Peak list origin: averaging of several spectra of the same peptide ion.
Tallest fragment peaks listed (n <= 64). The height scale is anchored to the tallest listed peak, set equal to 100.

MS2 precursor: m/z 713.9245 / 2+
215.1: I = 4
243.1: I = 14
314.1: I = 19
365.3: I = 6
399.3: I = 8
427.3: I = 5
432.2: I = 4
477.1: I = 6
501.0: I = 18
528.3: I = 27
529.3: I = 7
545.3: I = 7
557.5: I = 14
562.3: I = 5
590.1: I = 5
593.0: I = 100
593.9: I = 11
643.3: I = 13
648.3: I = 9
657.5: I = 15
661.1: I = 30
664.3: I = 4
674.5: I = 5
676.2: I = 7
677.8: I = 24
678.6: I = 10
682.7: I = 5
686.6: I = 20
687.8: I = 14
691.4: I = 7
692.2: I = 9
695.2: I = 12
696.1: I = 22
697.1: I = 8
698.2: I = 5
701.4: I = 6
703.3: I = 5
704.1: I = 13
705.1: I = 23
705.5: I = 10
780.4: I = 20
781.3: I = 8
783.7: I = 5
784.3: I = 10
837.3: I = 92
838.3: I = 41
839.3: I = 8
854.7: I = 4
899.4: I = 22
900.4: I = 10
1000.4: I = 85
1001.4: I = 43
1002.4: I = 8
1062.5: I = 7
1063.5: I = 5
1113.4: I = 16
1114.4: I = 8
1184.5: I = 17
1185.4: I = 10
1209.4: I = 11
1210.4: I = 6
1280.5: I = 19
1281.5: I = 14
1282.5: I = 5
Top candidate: LEALFPDLPKRK
Match probability: 0.98
Modifications: none | Elemental formula: C67H111N17O17 | Calculated mass: 1425.8344 Da | Matched intensity: 49% | Backbone bonds with an ion: 6 of 11 | From protein: Exopolyphosphatase PRUNE1 (Prune1, Q6AYG3) | Residues: 201-212 | Order not fixed by the main ion series: F5-L8, P9-R11
Assignments:
| m/z | ion |
|---|---|
| 593.0 | y10 2+ |
| 1000.4 | y8 |
| 1001.4 | y8 isotope |
| 528.3 | y4 |
| 705.1 | prec-H2O 2+ |
| 899.4 | b8 |
| 314.1 | b3 |
| 1280.5 | b11 |
| 501.0 | y8 2+ |
| 1184.5 | y10 |
| 1113.4 | y9 |
| 657.5 | y11 2+ |
| 1281.5 | b11 isotope |
| 557.5 | y9 2+ |
| 243.1 | b2 |
| 643.3 | a6 |
| 1185.4 | y10 isotope |
| 900.4 | b8 isotope |
| 1114.4 | y9 isotope |
| 529.3 | y4 isotope |
| 215.1 | a2 |

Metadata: This sample is of Rattus norvegicus origin. Ions fragmented via CID. MS2 resolution: low (0.5 m/z tolerance).